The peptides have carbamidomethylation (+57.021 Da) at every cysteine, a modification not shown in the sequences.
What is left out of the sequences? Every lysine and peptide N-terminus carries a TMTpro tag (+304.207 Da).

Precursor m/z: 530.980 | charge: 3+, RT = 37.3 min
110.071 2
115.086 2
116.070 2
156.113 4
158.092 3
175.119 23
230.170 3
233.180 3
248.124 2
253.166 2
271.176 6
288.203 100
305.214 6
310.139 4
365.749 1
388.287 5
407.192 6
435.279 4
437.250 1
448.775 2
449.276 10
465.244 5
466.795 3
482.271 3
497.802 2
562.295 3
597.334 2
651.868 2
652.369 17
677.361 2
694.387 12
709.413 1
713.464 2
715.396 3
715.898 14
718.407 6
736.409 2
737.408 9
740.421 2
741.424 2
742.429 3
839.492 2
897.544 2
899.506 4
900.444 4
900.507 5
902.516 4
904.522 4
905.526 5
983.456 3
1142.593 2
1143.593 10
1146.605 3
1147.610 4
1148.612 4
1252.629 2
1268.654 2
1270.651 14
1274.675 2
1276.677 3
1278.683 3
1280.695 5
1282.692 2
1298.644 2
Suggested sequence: CKPPPDIR, fairly high
Formula: C58[13C]14H121N15[15N]4O18S | Theoretical neutral mass: 1589.9209 Da | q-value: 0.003 | Neutral mass: 1589.918 Da
Fragment annotation: [(288.20, "y2"), (175.12, "y1"), (652.37, "b6^2"), (694.39, "y6"), (449.28, "b2^2"), (407.19, "internal PPPD"), (305.21, "cleaved tag"), (271.18, "y2-NH3"), (465.24, "b1"), (310.14, "internal PPD"), (158.09, "y1-NH3"), (482.27, "y4-H2O"), (677.36, "y6-NH3"), (597.33, "y5"), (897.54, "b2"), (497.80, "b3^2"), (437.25, "a1")]

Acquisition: Biological source: Homo sapiens. Proteins were cut into peptides with trypsin. Spectra were acquired by HCD fragmentation; the instrument was Orbitrap Exploris 480.